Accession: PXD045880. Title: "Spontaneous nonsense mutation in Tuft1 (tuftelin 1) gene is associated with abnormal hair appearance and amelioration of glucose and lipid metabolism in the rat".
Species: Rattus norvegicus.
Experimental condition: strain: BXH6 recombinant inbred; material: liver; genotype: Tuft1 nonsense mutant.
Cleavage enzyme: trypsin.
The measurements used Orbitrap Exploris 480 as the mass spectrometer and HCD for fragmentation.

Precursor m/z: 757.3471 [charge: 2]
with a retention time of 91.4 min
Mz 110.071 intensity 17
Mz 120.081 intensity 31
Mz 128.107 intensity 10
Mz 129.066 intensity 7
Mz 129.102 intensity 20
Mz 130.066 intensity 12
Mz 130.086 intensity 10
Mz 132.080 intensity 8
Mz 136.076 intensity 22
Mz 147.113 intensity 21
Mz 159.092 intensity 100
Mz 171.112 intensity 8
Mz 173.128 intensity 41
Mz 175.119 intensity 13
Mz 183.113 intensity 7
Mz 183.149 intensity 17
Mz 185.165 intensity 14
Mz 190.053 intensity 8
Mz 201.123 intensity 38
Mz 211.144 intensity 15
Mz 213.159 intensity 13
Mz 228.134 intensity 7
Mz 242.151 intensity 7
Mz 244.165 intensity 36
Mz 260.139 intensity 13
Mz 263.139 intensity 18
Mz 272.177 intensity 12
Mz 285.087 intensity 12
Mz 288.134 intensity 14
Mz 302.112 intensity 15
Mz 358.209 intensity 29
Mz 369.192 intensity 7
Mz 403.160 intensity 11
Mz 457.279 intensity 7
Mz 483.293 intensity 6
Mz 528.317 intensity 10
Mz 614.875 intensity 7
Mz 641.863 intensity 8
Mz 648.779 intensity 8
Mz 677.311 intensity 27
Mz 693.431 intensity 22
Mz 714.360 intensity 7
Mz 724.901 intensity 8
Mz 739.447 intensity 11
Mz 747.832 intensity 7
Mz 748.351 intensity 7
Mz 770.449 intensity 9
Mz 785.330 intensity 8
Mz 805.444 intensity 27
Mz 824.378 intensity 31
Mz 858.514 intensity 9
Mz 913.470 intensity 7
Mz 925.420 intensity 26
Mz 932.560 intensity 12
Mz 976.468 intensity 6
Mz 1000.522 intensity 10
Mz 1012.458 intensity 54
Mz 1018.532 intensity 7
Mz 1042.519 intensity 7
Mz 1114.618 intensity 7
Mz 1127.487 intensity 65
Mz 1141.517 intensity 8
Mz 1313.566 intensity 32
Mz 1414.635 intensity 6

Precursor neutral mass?
1512.680 Da, from (m/z − 1.00728) × 2.

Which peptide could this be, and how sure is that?
VTWDSTFC[Methylthio]AVNPK 0.99

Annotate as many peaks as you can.
120.081 [imm F] | 129.102 [y1-H2O] | 130.086 [y1-NH3] | 147.113 [y1] | 159.092 [imm W] | 171.112 [internal AV] | 173.128 [a2] | 183.113 [b2-H2O] | 201.123 [b2] | 244.165 [y2] | 260.139 [internal TW-CO] | 288.134 [internal TW] | 302.112 [internal WD] | 358.209 [y3] | 369.192 [b3-H2O] | 403.160 [internal TWD] | 457.279 [y4] | 528.317 [y5] | 648.779 [y11-NH3(2+)] | 677.311 [y6] | 824.378 [y7] | 925.420 [y8] | 1012.458 [y9] | 1127.487 [y10] | 1313.566 [y11]

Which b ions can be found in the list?
b2.

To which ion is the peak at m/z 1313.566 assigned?
m/z 1313.566: y11, the last 11 residues (WDSTFCAVNPK), charge 1+.

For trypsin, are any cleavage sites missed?
Zero missed sites.